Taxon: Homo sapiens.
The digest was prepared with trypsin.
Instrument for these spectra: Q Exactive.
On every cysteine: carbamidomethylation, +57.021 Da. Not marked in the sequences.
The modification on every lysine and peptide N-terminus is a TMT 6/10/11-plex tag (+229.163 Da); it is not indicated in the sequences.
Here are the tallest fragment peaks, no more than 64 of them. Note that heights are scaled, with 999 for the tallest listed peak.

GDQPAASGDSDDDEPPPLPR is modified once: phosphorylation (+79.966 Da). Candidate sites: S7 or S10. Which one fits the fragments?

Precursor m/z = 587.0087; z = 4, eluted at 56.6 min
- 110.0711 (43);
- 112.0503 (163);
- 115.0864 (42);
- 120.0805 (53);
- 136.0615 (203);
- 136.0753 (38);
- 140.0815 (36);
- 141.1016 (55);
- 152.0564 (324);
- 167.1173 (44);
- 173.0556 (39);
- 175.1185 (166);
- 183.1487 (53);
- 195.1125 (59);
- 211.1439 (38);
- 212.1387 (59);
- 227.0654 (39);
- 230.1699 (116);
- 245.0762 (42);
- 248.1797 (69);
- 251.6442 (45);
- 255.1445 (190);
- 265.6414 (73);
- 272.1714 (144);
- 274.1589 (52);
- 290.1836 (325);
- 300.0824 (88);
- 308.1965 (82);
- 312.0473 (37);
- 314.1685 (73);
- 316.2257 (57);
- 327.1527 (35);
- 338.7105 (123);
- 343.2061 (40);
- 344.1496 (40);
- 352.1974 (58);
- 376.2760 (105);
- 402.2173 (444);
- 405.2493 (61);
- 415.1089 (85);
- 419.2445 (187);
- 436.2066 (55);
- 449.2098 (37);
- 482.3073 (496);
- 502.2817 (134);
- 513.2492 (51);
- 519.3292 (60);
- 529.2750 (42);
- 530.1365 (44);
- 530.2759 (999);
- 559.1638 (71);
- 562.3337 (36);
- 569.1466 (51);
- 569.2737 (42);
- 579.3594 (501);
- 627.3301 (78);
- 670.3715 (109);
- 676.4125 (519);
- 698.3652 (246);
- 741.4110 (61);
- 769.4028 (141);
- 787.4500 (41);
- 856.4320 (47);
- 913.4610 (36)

Assigned site S10: GDQPAASGDS(ph)DDDEPPPLPR. When tested against b7 at 856.4320 and b8 at 913.4610, the placement at S10 holds and the placement at S7 does not.

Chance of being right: 0.95
Matched peaks: internal PP-CO at 167.1173, internal GD at 173.0556, y1 at 175.1185, internal PL-CO at 183.1487, internal PP at 195.1125, internal PL at 211.1439, internal DE-H2O at 227.0654, whole tag at 230.1699, internal DE at 245.0762, y2-NH3 at 255.1445, y2 at 272.1714, y5++ at 290.1836, internal PPL at 308.1965, y6++ at 338.7105, b2 at 402.2173, internal PPPL at 405.2493, y4 at 482.3073, a3 at 502.2817, b3-NH3 at 513.2492, b3 at 530.2759, y5-NH3 at 562.3337, y5 at 579.3594, b4 at 627.3301, a5 at 670.3715, y6 at 676.4125, b5 at 698.3652, a6 at 741.4110, b6 at 769.4028, y7-H2O at 787.4500, b7 at 856.4320, b8 at 913.4610